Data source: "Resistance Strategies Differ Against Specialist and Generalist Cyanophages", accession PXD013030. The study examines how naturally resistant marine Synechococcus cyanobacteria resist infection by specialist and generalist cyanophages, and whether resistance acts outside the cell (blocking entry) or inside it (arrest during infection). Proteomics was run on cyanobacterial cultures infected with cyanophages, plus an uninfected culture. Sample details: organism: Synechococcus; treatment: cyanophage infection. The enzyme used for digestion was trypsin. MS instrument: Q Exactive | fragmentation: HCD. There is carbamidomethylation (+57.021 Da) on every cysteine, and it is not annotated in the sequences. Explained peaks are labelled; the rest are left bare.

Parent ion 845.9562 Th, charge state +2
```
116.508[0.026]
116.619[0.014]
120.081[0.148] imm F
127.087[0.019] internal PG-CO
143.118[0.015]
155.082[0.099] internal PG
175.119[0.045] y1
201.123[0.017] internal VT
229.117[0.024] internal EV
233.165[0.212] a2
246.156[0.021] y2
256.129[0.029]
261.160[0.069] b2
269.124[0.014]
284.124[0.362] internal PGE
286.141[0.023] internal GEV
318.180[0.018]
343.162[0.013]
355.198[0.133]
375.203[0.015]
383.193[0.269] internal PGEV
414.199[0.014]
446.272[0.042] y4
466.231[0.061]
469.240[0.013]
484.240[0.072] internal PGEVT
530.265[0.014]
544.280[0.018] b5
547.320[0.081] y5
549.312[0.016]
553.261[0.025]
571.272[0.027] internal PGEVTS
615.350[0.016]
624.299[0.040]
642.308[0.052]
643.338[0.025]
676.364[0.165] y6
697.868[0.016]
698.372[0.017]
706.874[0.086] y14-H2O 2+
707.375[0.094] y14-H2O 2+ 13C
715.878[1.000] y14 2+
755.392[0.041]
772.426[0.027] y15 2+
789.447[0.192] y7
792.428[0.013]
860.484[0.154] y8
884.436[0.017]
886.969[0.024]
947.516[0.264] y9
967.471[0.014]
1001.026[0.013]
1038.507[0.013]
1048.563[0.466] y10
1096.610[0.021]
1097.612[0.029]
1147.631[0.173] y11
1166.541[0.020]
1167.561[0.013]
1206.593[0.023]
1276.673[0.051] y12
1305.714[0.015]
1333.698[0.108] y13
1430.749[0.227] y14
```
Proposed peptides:
1) FLPGEVTSAIETSLAR	0.99
Molecular formula: C75H123N19O25; Precursor mass error: +2.4 ppm; Intensity explained: 84%; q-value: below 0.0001; Precursor neutral mass: 1689.898 Da